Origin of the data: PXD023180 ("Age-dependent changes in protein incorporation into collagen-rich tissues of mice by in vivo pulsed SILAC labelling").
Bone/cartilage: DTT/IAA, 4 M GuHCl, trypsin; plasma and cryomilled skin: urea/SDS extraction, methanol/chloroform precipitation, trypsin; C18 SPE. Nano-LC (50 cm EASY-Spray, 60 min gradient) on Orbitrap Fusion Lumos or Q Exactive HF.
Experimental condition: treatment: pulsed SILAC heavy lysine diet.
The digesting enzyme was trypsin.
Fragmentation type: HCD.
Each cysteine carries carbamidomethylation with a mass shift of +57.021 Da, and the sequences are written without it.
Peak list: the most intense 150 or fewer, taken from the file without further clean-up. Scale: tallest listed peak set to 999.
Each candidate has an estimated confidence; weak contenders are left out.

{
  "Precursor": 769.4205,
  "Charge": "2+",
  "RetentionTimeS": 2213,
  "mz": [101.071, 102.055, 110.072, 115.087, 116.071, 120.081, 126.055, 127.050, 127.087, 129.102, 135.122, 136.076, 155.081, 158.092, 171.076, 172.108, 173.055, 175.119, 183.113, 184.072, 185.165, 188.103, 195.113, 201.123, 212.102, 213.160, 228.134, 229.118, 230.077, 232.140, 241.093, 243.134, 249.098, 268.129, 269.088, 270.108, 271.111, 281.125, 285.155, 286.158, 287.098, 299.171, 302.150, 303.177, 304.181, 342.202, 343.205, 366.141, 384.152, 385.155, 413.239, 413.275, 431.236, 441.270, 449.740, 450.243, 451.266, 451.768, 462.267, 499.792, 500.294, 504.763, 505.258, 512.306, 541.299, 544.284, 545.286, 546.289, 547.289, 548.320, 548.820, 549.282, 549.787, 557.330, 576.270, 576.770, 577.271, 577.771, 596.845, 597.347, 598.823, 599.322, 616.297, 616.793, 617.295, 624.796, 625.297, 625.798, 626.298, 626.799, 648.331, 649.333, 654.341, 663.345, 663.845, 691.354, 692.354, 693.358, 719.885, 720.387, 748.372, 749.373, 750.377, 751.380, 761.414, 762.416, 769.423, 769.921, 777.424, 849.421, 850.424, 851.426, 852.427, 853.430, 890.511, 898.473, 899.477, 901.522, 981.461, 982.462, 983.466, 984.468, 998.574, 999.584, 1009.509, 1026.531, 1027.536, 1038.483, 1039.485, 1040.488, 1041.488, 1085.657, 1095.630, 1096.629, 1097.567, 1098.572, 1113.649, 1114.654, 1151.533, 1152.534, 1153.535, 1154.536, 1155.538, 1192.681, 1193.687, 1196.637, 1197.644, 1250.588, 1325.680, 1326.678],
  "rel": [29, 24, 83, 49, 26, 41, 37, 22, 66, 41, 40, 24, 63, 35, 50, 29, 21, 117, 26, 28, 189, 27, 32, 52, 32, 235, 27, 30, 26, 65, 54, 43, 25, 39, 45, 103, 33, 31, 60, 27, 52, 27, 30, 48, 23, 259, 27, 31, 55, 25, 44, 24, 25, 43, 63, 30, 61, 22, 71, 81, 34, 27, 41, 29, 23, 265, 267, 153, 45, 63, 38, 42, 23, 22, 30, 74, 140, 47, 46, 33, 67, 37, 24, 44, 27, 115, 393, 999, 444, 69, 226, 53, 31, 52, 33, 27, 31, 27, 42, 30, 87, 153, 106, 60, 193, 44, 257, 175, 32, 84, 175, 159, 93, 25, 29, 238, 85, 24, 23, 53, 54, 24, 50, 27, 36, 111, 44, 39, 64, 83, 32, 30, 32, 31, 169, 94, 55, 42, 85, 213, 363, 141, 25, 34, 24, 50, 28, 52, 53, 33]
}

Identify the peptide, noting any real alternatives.
VLEVAQHLGESTVR (very high, 99%)

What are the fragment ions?
immonium Q = 101.07; immonium E = 102.06; immonium H = 110.07; y1-NH3 = 158.09; y1 = 175.12; a2 = 185.17; b2 = 213.16; VAQ internal = 299.17; b3 = 342.20; b3 isotope = 343.21; LEVA internal = 413.24; a4 = 413.28; b4 = 441.27; y8(2+) = 449.74; AQHL internal = 450.24; y4 = 462.27; y9-H2O(2+) = 504.76; y9-NH3(2+) = 505.26; b5 = 512.31; y10(2+) = 549.28; y10(2+) isotope = 549.79; y11(2+) = 598.82; y11(2+) isotope = 599.32; y6 = 648.33; y6 isotope = 649.33; y12-H2O(2+) = 654.34; y12(2+) = 663.35; y12(2+) isotope = 663.85; y13(2+) = 719.89; y13(2+) isotope = 720.39; y7 = 761.41; y7 isotope = 762.42; precursor(2+) = 769.42; precursor(2+) isotope = 769.92; b7 = 777.42; b8 = 890.51; y8 = 898.47; y8 isotope = 899.48; y9-NH3 = 1009.51; y9 = 1026.53; y9 isotope = 1027.54; y10 = 1097.57; y10 isotope = 1098.57; y11 = 1196.64; y11 isotope = 1197.64; y12 = 1325.68; y12 isotope = 1326.68

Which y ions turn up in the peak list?
y1, y4, y6, y7, y8, y9, y10, y11, y12 and y13.